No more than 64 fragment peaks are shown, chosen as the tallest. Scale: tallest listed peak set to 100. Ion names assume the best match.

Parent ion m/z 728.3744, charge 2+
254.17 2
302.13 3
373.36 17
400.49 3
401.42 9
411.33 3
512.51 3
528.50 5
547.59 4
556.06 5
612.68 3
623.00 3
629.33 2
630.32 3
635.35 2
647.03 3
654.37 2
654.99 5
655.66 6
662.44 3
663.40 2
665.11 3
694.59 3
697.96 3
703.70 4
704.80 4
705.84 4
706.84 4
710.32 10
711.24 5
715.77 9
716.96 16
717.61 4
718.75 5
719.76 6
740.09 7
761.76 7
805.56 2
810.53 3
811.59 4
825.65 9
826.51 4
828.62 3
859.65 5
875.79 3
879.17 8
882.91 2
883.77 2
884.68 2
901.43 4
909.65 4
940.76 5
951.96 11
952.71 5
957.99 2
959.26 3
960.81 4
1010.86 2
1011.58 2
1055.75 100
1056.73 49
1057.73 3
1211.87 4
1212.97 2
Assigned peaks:
  373.36 a4
  400.49 y3
  401.42 b4
  547.59 y4
  654.99 y11^2
  811.59 y6
  909.65 b8
  1055.75 y8
  1211.87 y10
  1212.97 y10 13C
First choice: FPGVPFTYFPQR
Reliability: very strong
Other contenders: none close
Modified residues: none; Molecular formula: C73H98N16O16; Mass error: -0.3 ppm; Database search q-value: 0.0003; Observed mass: 1454.734 Da; Stretches of unproven order: G3-V4, P5-F6, T7-Y8, P10-R12

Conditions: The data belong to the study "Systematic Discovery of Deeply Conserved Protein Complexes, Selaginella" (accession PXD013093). The material is from Selaginella moellendorffii. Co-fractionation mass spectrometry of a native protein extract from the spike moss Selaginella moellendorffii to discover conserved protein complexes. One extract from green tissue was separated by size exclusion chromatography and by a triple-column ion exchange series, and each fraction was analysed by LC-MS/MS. Native extract in Tris/NaCl/NP40 buffer; SEC or triple-column ion exchange (PolyWax, PolyWax, PolyCAT) HPLC fractionation; SP3 or ultrafiltration buffer exchange, reduction/alkylation, trypsin digest, C18 desalting; 75 min data-dependent LC-MS/MS on Orbitrap Fusion/Lumos. Experimental condition: run type: fraction series; material: green tissue; extract: native protein extract, size exclusion chromatography; fraction: SEC fraction 30. Proteins were digested with trypsin. These spectra were measured on Orbitrap Fusion Lumos. MS2 resolution: low (0.5 m/z tolerance).